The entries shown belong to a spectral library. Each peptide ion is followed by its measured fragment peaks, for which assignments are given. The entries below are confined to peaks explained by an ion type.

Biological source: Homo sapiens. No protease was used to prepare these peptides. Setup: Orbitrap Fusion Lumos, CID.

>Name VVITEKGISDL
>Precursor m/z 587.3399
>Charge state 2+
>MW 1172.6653
M/Z, RelativeIntensity, annotation
199.144, 84, b2
247.129, 79, y2
312.229, 71, b3
334.160, 197, y3
488.272, 179, y9(2+)
504.266, 54, y5
521.790, 262, b10(2+)
542.319, 83, b5
632.360, 162, y6
761.404, 177, y7
840.517, 643, b8
844.439, 70, y8-H2O
862.448, 536, y8
927.552, 217, b9
975.534, 1000, y9
1042.576, 167, b10
Confidence: 0.99

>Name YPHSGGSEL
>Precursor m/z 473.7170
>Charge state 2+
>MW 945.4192
M/Z, RelativeIntensity, annotation
136.075, 25, immonium Y
199.070, 19, internal-SE-H2O
217.081, 19, internal-SE
243.134, 151, y2-H2O
343.648, 23, b7(2+)
398.183, 103, b3
399.163, 291, b8-H2O(2+)
408.169, 792, b8(2+)
485.213, 24, b4
549.249, 73, y6
599.255, 75, b6
668.277, 59, b7-H2O
686.287, 170, b7
765.353, 88, y8-H2O
783.356, 28, y8
797.318, 213, b8-H2O
815.331, 1000, b8
Confidence: 0.99

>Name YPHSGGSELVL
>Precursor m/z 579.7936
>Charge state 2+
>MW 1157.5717
M/Z, RelativeIntensity, annotation
231.170, 50, y2
398.182, 21, b3
408.169, 10, b8(2+)
455.706, 40, b9-H2O(2+)
464.711, 287, b9(2+)
489.256, 17, y10-H2O(2+)
505.241, 123, b10-H2O(2+)
514.246, 1000, b10(2+)
523.222, 12, internal-PHSGGS
686.289, 12, b7
815.332, 73, b8
910.406, 17, b9-H2O
928.416, 495, b9
977.504, 14, y10-H2O
1027.484, 158, b10
Confidence: 0.99